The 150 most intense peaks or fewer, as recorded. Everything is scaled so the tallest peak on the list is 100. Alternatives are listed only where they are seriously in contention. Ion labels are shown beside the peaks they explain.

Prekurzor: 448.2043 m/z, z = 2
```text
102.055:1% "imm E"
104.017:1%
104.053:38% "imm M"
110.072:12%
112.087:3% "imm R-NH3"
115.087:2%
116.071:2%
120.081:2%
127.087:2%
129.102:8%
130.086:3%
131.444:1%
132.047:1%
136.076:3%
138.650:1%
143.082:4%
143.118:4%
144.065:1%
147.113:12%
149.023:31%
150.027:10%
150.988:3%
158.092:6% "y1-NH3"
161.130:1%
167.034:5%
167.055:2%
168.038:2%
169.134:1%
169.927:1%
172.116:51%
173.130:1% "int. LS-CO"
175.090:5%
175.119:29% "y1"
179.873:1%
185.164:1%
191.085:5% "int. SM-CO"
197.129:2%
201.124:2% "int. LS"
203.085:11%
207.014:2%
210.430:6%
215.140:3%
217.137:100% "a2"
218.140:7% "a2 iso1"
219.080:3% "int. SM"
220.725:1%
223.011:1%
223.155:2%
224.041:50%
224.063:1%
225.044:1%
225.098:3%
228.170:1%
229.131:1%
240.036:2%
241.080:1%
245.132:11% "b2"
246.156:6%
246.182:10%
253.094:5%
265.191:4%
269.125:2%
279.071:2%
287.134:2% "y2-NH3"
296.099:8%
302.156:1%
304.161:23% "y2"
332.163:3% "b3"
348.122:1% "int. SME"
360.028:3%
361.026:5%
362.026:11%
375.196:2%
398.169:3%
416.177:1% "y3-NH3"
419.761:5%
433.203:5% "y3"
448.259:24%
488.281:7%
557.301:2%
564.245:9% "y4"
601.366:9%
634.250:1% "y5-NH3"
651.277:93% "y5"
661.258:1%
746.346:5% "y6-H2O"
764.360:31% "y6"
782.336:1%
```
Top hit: MLSMEER - high, 99%
Modified residues: none
Molecular formula: C35H62N10O13S2
Calculated monoisotopic mass: 894.3939 Da
Mass error: +0.1 ppm
Share of listed intensity explained: 50%
Backbone bonds with an ion: 6 of 6
Specificity: one end was not made by the enzyme

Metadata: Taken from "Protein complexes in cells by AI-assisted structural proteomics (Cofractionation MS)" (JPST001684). Sample organism: Bacillus subtilis subsp. subtilis str. 168. Conditions of this sample: strain: 168. Proteolysis: trypsin. What were the spectra measured on? Q Exactive.